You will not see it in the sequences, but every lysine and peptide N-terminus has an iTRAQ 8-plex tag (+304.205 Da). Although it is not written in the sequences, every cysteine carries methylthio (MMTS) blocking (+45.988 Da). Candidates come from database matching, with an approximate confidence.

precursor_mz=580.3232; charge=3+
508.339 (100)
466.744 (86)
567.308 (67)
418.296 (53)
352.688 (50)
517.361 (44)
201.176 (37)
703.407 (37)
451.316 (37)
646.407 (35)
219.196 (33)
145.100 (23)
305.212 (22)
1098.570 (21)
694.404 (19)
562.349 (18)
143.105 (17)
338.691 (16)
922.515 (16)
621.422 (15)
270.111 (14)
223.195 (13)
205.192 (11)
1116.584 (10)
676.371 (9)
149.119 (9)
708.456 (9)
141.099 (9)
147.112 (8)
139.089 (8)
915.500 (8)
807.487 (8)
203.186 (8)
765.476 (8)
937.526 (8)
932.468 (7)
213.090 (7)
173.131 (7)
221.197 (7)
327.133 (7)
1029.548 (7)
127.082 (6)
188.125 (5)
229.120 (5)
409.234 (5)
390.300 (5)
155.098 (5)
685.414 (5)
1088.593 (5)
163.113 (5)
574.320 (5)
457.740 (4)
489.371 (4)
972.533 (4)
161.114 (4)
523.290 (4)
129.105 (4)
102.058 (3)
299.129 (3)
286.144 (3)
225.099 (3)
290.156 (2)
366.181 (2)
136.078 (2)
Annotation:
m/z 451.316: y1 +K
m/z 694.404: y3 +NE
m/z 807.487: y4 +I
m/z 922.515: y5 +D
m/z 567.308: b2 +FD
m/z 352.688: b3^2+ +H
m/z 409.234: b4^2+ +I
m/z 932.468: b5 +D
m/z 466.744: b5^2+
m/z 523.290: b6^2+ +I
m/z 562.349: y2-18
m/z 457.740: b5-18^2+
m/z 676.371: a3
m/z 574.320: precursor-18^3+
m/z 305.212: intact tag
Top candidate: FDHIDINEK
Match probability: 0.99
Precursor error: -1.9 ppm
Intensity explained: 35%
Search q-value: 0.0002

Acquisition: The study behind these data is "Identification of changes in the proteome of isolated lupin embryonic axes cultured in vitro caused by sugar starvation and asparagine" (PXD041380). Organisms in this study: Lupinus albus and Lupinus mutabilis. Recorded for this sample: material: embryonic axes; time: 96 h in vitro culture; medium: Heller medium. Digestion of the proteins employed trypsin. The mass spectrometer used for acquisition was Q Exactive.